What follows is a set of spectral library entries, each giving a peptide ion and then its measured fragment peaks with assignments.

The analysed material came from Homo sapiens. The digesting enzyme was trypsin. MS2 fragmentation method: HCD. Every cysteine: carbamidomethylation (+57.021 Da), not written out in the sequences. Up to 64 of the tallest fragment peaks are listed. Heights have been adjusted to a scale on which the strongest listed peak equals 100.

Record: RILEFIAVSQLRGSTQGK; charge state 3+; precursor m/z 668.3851
Mz 1231.673 relInt 11 annotation y12
Mz 1160.635 relInt 13 annotation y11
Mz 1061.569 relInt 26 annotation y10
Mz 1044.542 relInt 13 annotation y10-NH3
Mz 942.582 relInt 10 annotation b8
Mz 938.024 relInt 29
Mz 929.020 relInt 36 annotation b17 2+
Mz 915.013 relInt 11 annotation y17-H2O 2+
Mz 900.508 relInt 62 annotation b16 2+
Mz 886.512 relInt 26
Mz 878.513 relInt 8
Mz 846.490 relInt 8
Mz 844.991 relInt 9
Mz 843.507 relInt 51 annotation b7
Mz 836.478 relInt 27 annotation b15 2+
Mz 827.481 relInt 11 annotation b15-H2O 2+
Mz 822.492 relInt 12
Mz 772.472 relInt 29 annotation b6
Mz 751.383 relInt 10
Mz 751.150 relInt 8
Mz 733.396 relInt 11 annotation y7
Mz 713.927 relInt 11 annotation b12 2+
Mz 662.710 relInt 58 annotation parent-NH3 3+
Mz 662.383 relInt 25 annotation parent-H2O 3+
Mz 659.389 relInt 44 annotation b5
Mz 656.711 relInt 11
Mz 621.384 relInt 10
Mz 580.825 relInt 8 annotation y11 2+
Mz 577.295 relInt 9 annotation y6
Mz 531.292 relInt 10 annotation y10 2+
Mz 512.318 relInt 17 annotation b4
Mz 431.087 relInt 18
Mz 430.089 relInt 30
Mz 429.087 relInt 20
Mz 422.258 relInt 14 annotation b7 2+
Mz 386.741 relInt 8 annotation b6 2+
Mz 361.026 relInt 38
Mz 359.028 relInt 100
Mz 357.067 relInt 10
Mz 355.069 relInt 28
Mz 341.017 relInt 11
Mz 315.165 relInt 13 annotation y3-NH3
Mz 299.060 relInt 11
Mz 285.009 relInt 13
Mz 267.115 relInt 8
Mz 244.166 relInt 14
Mz 239.094 relInt 17
Mz 225.042 relInt 17
Mz 219.113 relInt 10
Mz 215.139 relInt 9
Mz 204.134 relInt 59 annotation y2
Mz 187.108 relInt 9 annotation y2-NH3
Mz 186.123 relInt 15 annotation y2-H2O
Mz 186.087 relInt 11 annotation int. QG
Mz 167.056 relInt 20
Mz 149.045 relInt 9
Mz 147.113 relInt 36 annotation y1
Mz 136.076 relInt 31
Mz 130.086 relInt 24 annotation y1-NH3
Mz 129.102 relInt 66 annotation y1-H2O
Mz 120.081 relInt 46 annotation immonium F
Mz 110.072 relInt 8
Mz 102.055 relInt 9 annotation immonium E
Mz 101.071 relInt 9 annotation immonium Q
How sure: high

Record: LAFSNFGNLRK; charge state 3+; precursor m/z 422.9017
Mz 946.476 relInt 4 annotation b9-H2O
Mz 935.503 relInt 27 annotation y8
Mz 918.465 relInt 11
Mz 848.473 relInt 19 annotation y7
Mz 831.437 relInt 6 annotation y7-NH3
Mz 734.428 relInt 27 annotation y6
Mz 710.890 relInt 4
Mz 681.400 relInt 5
Mz 673.411 relInt 4
Mz 655.314 relInt 19
Mz 591.313 relInt 24
Mz 587.361 relInt 38 annotation y5
Mz 577.307 relInt 17 annotation y10 2+
Mz 570.334 relInt 6 annotation y5-NH3
Mz 568.789 relInt 3 annotation y10-NH3 2+
Mz 541.789 relInt 31 annotation y9 2+
Mz 532.785 relInt 3 annotation y9-H2O 2+
Mz 530.338 relInt 6 annotation y4
Mz 476.286 relInt 4
Mz 468.256 relInt 26 annotation y8 2+
Mz 459.744 relInt 8 annotation y8-NH3 2+
Mz 459.263 relInt 8
Mz 441.212 relInt 15
Mz 424.738 relInt 12 annotation y7 2+
Mz 416.294 relInt 3 annotation y3
Mz 391.177 relInt 4
Mz 390.682 relInt 10
Mz 377.215 relInt 7
Mz 367.719 relInt 3 annotation y6 2+
Mz 362.172 relInt 4
Mz 358.681 relInt 5
Mz 349.149 relInt 4 annotation int. FSN
Mz 340.147 relInt 4
Mz 305.080 relInt 8
Mz 303.213 relInt 3 annotation y2
Mz 294.179 relInt 4
Mz 294.147 relInt 12
Mz 235.107 relInt 9 annotation int. FS
Mz 234.122 relInt 6
Mz 230.149 relInt 8
Mz 227.800 relInt 5
Mz 219.112 relInt 11 annotation int. AF
Mz 214.086 relInt 3
Mz 213.087 relInt 3
Mz 207.112 relInt 15 annotation int. FS-CO
Mz 202.083 relInt 7 annotation int. SN
Mz 191.117 relInt 23 annotation int. AF-CO
Mz 190.053 relInt 40
Mz 187.107 relInt 5
Mz 185.142 relInt 3
Mz 185.128 relInt 23 annotation b2
Mz 162.058 relInt 8
Mz 157.133 relInt 41 annotation a2
Mz 157.061 relInt 4
Mz 147.113 relInt 13 annotation y1
Mz 143.118 relInt 14
Mz 139.021 relInt 7
Mz 136.076 relInt 6
Mz 130.086 relInt 8 annotation y1-NH3
Mz 129.102 relInt 19 annotation y1-H2O
Mz 128.128 relInt 3
Mz 120.081 relInt 100 annotation immonium F
Mz 120.073 relInt 6
Mz 110.071 relInt 9
How sure: high

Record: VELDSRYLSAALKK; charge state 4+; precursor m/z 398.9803
Mz 1105.589 relInt 5
Mz 990.565 relInt 3
Mz 977.505 relInt 17
Mz 949.501 relInt 8
Mz 864.416 relInt 10
Mz 862.484 relInt 6
Mz 859.432 relInt 6
Mz 835.436 relInt 3
Mz 831.434 relInt 4
Mz 793.374 relInt 4
Mz 749.392 relInt 7
Mz 746.345 relInt 24
Mz 730.473 relInt 4
Mz 718.349 relInt 7
Mz 682.897 relInt 6 annotation y12 2+
Mz 678.354 relInt 4
Mz 635.312 relInt 8
Mz 626.356 relInt 69 annotation y11 2+
Mz 617.846 relInt 5 annotation y11-NH3 2+
Mz 617.402 relInt 36 annotation y6
Mz 608.331 relInt 3
Mz 607.318 relInt 10
Mz 583.282 relInt 29
Mz 568.842 relInt 39 annotation y10 2+
Mz 530.365 relInt 21 annotation y5
Mz 520.284 relInt 5 annotation int. SRYL
Mz 504.795 relInt 4
Mz 494.235 relInt 5
Mz 492.614 relInt 3
Mz 492.292 relInt 6
Mz 472.252 relInt 3 annotation int. LDSR
Mz 459.329 relInt 25 annotation y4
Mz 455.597 relInt 4 annotation y12 3+
Mz 407.205 relInt 8 annotation int. SRY
Mz 388.292 relInt 16 annotation y3
Mz 360.706 relInt 12
Mz 343.198 relInt 6 annotation int. LSAA
Mz 340.151 relInt 4
Mz 309.202 relInt 7 annotation y6 2+
Mz 304.163 relInt 10
Mz 275.207 relInt 25 annotation y2
Mz 265.686 relInt 4 annotation y5 2+
Mz 257.197 relInt 5 annotation y2-H2O
Mz 242.186 relInt 15 annotation int. LK
Mz 230.168 relInt 5 annotation y4 2+
Mz 230.113 relInt 11 annotation int. SAA
Mz 229.118 relInt 36 annotation b2
Mz 225.123 relInt 10
Mz 215.139 relInt 23
Mz 201.123 relInt 62 annotation a2
Mz 199.073 relInt 3
Mz 197.128 relInt 30
Mz 183.113 relInt 9
Mz 170.060 relInt 4
Mz 159.092 relInt 4
Mz 159.076 relInt 6 annotation int. SA
Mz 147.113 relInt 25 annotation y1
Mz 136.076 relInt 36 annotation immonium Y
Mz 131.081 relInt 6 annotation int. SA-CO
Mz 130.086 relInt 14 annotation y1-NH3
Mz 129.102 relInt 100 annotation y1-H2O
Mz 120.081 relInt 17
Mz 110.071 relInt 5
Mz 102.055 relInt 15 annotation immonium E
How sure: high